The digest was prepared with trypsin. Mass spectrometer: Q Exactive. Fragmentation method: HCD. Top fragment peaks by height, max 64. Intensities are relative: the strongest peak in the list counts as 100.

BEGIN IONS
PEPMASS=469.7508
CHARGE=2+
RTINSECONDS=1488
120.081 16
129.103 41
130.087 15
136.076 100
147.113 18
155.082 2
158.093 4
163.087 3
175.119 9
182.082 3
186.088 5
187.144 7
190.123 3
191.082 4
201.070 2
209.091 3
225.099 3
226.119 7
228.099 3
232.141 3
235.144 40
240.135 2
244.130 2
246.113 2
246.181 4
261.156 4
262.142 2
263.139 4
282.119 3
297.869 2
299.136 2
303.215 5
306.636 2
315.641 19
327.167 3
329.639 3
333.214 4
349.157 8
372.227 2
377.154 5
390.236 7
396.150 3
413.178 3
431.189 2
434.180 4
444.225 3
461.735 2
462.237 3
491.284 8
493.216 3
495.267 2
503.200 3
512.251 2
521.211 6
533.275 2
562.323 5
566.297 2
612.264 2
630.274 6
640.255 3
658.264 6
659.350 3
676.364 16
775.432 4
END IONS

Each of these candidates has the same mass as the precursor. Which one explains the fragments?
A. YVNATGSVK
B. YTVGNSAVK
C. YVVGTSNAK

Option A.

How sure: secure, 99%
Ion assignments:
129.103 → y1-H2O
130.087 → y1-NH3
136.076 → imm Y
147.113 → y1
158.093 → int. NA-CO
186.088 → int. NA
226.119 → int. GSV-H2O
235.144 → a2
244.130 → int. GSV
246.181 → y2
263.139 → b2
333.214 → y3
372.227 → y4-H2O
390.236 → y4
431.189 → b4-NH3
491.284 → y5
562.323 → y6
676.364 → y7
775.432 → y8